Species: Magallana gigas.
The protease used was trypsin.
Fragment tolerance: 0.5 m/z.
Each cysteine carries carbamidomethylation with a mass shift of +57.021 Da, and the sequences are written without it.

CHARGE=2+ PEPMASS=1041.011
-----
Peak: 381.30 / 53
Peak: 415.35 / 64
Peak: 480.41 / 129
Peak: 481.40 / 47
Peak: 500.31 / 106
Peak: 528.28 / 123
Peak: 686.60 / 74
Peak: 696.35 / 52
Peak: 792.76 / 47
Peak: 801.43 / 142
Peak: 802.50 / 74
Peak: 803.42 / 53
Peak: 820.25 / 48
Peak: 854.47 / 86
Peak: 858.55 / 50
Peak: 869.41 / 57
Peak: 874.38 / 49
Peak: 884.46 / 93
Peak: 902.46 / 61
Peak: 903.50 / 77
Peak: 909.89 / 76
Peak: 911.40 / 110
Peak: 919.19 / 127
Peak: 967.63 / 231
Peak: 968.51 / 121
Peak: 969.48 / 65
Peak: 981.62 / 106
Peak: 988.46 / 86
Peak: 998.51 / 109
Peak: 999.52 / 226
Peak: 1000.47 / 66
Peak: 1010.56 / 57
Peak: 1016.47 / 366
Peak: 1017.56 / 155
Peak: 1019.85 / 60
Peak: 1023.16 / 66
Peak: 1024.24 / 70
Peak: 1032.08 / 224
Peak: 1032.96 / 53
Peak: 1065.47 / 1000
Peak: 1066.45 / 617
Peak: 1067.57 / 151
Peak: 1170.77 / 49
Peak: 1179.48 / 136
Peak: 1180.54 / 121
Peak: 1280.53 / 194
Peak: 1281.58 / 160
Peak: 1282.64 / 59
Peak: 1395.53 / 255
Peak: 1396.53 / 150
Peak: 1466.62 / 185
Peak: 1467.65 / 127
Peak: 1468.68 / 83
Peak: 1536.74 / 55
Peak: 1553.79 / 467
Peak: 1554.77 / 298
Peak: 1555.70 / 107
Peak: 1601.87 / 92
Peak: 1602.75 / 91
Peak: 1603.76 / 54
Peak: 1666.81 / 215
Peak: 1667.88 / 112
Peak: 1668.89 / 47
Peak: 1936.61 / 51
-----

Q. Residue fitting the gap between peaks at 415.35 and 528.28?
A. The observed gap, 112.93, agrees with the residue mass of leucine or isoleucine (L/I), 113.08.

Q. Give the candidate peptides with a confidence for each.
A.
- FPGIISADTNPGGGTTDYAVK - 99%

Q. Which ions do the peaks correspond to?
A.
415.35: b4
480.41: y4
481.40: y4 M+1
500.31: a5
528.28: b5
686.60: b7
696.35: y6
801.43: b8
802.50: b8 M+1
854.47: y8
874.38: a9
884.46: b9-H2O
902.46: b9
909.89: y19-H2O²⁺
911.40: y9
919.19: y19²⁺
967.63: y20²⁺
988.46: a10
998.51: b10-H2O
999.52: b10-NH3
1000.47: b10-NH3 M+1
1016.47: b10
1017.56: b10 M+1
1032.08: prec-H2O²⁺
1065.47: y11
1066.45: y11 M+1
1170.77: b12
1179.48: y12
1180.54: y12 M+1
1280.53: y13
1281.58: y13 M+1
1395.53: y14
1396.53: y14 M+1
1466.62: y15
1467.65: y15 M+1
1536.74: y16-NH3
1553.79: y16
1554.77: y16 M+1
1601.87: b17
1602.75: b17 M+1
1666.81: y17
1667.88: y17 M+1

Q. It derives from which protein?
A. L-threonine 3-dehydrogenase, mitochondrial (A0A8W8JMM3), residues 309 to 329 (other genes whose proteins hold it: 3).